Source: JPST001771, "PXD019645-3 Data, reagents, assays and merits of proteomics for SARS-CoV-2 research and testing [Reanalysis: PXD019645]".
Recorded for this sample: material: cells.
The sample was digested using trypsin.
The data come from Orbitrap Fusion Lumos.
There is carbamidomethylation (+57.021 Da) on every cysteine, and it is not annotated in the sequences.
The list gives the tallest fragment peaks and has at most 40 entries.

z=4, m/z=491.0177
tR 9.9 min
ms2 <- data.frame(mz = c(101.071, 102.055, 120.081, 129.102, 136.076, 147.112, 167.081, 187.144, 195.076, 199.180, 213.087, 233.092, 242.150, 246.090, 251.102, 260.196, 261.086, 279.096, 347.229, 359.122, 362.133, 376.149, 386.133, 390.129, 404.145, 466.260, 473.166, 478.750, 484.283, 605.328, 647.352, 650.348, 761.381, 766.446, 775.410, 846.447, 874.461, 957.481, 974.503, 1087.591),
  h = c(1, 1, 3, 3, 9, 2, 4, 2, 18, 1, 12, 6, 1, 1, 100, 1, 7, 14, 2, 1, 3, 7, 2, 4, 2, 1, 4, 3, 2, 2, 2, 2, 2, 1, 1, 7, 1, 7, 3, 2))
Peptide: IKDEFQLLQAQYHSLK
P(correct): 99%
Mods: none
Molecular formula: C90H141N23O26
Theoretical neutral mass: 1960.0418 Da
Share of listed intensity explained: 22%
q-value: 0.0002
Peak assignments:
- 101.071: imm(Q)
- 102.055: imm(E)
- 120.081: imm(F)
- 129.102: y_1-18
- 136.076: imm(Y)
- 147.112: y_1
- 260.196: y_2
- 347.229: y_3
- 478.750: y_8-18^2+
- 484.283: y_4
- 647.352: y_5
- 761.381: b_6
- 775.410: y_6
- 846.447: y_7
- 874.461: b_7
- 957.481: y_8-17
- 974.503: y_8
- 1087.591: y_9